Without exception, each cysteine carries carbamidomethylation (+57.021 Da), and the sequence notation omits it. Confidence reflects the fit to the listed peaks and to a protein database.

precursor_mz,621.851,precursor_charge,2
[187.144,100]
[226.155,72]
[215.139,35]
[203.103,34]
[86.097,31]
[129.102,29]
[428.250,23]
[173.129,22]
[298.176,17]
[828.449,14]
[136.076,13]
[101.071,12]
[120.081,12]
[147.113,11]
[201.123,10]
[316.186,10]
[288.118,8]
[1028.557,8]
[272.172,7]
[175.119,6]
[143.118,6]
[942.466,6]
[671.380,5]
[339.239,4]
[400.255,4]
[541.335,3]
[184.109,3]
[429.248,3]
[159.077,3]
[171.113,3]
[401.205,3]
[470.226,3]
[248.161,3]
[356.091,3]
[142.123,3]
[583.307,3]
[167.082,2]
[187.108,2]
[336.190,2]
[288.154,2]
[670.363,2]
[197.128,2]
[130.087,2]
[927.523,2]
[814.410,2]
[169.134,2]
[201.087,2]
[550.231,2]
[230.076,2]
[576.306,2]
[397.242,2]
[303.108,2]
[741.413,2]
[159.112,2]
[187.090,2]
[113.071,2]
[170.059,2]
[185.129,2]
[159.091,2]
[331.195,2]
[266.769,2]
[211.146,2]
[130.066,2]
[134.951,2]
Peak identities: [(203.103, "y2"), (331.195, "y3"), (428.250, "y4"), (541.335, "y5"), (741.413, "y7"), (828.449, "y8"), (927.523, "y9"), (1028.557, "y10"), (215.139, "b2"), (316.186, "b3"), (197.128, "b2-H2O"), (298.176, "b3-H2O"), (397.242, "b4-H2O"), (187.144, "a2"), (159.077, "SA internal"), (159.112, "VS-CO internal"), (173.129, "TV-CO internal"), (187.108, "VS internal"), (201.087, "AE internal"), (201.123, "TV internal"), (211.146, "LP internal"), (226.155, "PK internal"), (288.118, "SAE internal"), (288.154, "TVS internal"), (339.239, "LPK internal"), (401.205, "SAEL internal"), (86.097, "immonium L/I")]
Plausible peptides:
- TITVSAELPKPS, 99%
Monoisotopic mass: 1241.6867 Da | Share of listed intensity explained: 71% | Cleavages seen: 8 of 11 | Observed mass: 1241.687 Da

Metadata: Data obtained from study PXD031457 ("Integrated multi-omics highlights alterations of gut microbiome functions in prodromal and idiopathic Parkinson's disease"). Sample conditions: organism: human gut metagenome; material: feces; clinical group: idiopathic REM sleep behaviour disorder. The protease here was trypsin. Measurements were performed with Q Exactive HF as the instrument.